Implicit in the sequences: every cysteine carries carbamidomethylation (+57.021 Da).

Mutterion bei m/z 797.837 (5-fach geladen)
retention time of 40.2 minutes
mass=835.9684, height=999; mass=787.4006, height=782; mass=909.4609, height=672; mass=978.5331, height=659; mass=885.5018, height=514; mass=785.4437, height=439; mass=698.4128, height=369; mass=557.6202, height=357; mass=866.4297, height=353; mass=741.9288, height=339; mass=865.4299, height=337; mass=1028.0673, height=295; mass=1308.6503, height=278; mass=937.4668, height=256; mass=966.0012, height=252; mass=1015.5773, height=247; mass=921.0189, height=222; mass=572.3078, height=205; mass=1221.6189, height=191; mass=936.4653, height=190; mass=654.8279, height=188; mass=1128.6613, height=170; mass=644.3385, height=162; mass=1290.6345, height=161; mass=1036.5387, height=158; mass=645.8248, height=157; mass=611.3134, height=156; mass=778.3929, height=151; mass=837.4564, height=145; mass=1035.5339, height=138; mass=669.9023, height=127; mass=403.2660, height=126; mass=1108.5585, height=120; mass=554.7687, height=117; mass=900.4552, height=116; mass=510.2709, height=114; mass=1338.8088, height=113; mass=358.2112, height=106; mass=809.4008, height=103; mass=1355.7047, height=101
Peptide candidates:
  EGHGNKDGISLISPPAPFLVDAVTSSGPILAEEAVLKQK | good, 90%
Modifications: none; From protein: Band 4.1-like protein 5 (EPB41L5, Q9HCM4); Protein's organism: Homo sapiens; Measured neutral mass: 3984.149 Da; Stretches of unproven order: E1-L11, P14-A16, P28-I29, A31-L36, K37-K39
Peak annotations:
ion	m/z
y3	403.2660
y9	1015.5773
y10	1128.6613
y12^2	669.9023
y13^2	698.4128
y14^2	741.9288
y15^2	785.4437
y16^2	835.9684
y17^2	885.5018
y18^2	921.0189
y19^2	978.5331
y20^2	1028.0673
b11^2	554.7687
b12	1221.6189
b12^2	611.3134
b13	1308.6503
b13^2	654.8279
b16^2	787.4006
b17^3	557.6202
b18^2	909.4609
b19^2	966.0012
b19^3	644.3385
b13-18	1290.6345
b13-18^2	645.8248
b16-18^2	778.3929
b18-18^2	900.4552
PFL internal	358.2112
PPAPF internal	510.2709
PFLVD internal	572.3078

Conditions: The sample material stems from Homo sapiens. Sample details: strain: HEK293T; material: cells. For digestion, trypsin was used. Fragmentation was done with HCD.